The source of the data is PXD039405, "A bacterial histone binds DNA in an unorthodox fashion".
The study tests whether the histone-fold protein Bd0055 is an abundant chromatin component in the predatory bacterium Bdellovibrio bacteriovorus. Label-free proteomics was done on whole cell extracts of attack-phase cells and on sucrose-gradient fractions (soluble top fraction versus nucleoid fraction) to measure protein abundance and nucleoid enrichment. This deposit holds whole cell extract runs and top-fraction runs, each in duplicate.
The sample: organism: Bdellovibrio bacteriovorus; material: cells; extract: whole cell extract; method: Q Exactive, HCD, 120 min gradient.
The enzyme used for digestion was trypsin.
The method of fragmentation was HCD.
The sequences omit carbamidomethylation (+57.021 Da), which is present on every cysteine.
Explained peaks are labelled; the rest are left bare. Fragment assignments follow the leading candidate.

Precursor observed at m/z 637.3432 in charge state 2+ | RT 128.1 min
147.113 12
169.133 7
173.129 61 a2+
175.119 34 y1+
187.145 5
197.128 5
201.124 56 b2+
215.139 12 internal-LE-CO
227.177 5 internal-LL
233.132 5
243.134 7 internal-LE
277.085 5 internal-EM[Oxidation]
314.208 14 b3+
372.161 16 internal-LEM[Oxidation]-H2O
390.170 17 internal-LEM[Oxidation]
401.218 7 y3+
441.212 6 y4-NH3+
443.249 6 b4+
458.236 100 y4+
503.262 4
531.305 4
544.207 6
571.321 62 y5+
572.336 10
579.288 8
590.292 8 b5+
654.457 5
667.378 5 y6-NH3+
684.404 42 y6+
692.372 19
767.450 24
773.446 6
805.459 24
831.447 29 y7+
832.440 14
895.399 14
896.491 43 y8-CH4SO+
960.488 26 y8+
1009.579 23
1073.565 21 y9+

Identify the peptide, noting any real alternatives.
1. SLLEM[Oxidation]ILGPER [99%]

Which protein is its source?
Ribonuclease R (vacB, Q6MQN7, Bdellovibrio bacteriovorus), residues 769 to 779.